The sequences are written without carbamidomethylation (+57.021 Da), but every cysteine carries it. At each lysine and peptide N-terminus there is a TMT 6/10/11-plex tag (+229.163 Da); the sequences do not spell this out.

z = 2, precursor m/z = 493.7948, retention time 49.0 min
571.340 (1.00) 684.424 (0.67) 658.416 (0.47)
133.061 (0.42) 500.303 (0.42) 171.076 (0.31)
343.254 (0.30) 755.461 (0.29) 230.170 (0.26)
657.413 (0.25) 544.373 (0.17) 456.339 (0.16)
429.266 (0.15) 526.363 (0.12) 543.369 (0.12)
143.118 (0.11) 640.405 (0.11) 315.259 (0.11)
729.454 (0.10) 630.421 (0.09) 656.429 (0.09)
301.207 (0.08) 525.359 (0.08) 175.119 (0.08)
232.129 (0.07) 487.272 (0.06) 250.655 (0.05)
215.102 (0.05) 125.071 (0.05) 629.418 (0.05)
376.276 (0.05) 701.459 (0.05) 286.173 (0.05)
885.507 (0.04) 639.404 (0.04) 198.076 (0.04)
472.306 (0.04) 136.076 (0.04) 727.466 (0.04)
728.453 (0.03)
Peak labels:
y1 133.061
y2 232.129
b1 301.207
b2 429.266
b3 500.303
b4 571.340
b5 684.424
b6 755.461
y2-NH3 215.102
a3 472.306
a5 656.429
a6 727.466
intact tag 230.170
Candidate sequences: {"AQAALAVN": "99%"}
Error: -0.9 ppm
Intensity explained: 53%
Cleavages seen: 7 of 7
Source protein: T-complex protein 1 subunit zeta (CCT6A, P40227)
Position in protein: 16-23
Species: Homo sapiens
Neutral mass: 985.575 Da
Peptide ends: one end was not made by the enzyme
Order not fixed by the main ion series: none

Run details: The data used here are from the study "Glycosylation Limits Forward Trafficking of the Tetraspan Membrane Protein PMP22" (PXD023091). The sample is from Homo sapiens. Experimental condition: strain: HEK293; material: cell lysate; treatment: anti-myc co-immunoprecipitation (PMP22 bait); extract: anti-myc immunoprecipitate; method: TMT 6-plex, MudPIT LC-MS/MS. The proteins were cleaved with trypsin. Fragmentation was carried out by HCD.